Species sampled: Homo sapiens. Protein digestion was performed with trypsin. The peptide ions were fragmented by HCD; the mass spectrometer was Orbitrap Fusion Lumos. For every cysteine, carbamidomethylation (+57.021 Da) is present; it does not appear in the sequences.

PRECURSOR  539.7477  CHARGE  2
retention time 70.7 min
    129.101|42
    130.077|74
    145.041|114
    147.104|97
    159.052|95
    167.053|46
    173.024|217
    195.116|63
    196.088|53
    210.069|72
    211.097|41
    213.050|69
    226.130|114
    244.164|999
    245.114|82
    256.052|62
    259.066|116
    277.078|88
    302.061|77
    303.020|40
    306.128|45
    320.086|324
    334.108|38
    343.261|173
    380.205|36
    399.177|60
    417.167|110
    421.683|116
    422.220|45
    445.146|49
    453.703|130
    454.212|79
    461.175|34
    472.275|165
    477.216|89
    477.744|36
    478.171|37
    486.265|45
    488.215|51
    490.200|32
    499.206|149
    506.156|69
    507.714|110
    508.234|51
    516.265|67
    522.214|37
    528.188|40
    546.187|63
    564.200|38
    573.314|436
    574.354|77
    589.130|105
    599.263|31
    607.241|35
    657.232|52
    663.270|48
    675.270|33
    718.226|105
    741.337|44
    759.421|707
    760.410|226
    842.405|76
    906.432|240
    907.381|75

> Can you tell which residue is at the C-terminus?
The residue is lysine (K).

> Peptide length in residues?
A total of 8 residues.

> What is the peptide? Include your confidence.
1) [Carbamyl]-EM[Oxidation]WTEVPK 90%

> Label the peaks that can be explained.
y2 244.16
y4 472.28
y5 573.31
y6 759.42
y6++ 380.21
y7 906.43
y7++ 453.70
b2 320.09
b3 506.16
b4 607.24
y1-H2O 129.10
b5-H2O 718.23
a3 478.17
internal M[Oxidation]WTE 564.20
y7++ iso1 454.21

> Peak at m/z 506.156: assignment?
The peak at m/z 506.156 is b3: the first 3 residues (EMW), charge 1+.

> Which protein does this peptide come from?
Small nuclear ribonucleoprotein Sm D2 (SNRPD2, P62316), residues 72 to 79.

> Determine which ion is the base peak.
mz=244.164; ion=y2; description=the last 2 residues (PK), charge 1+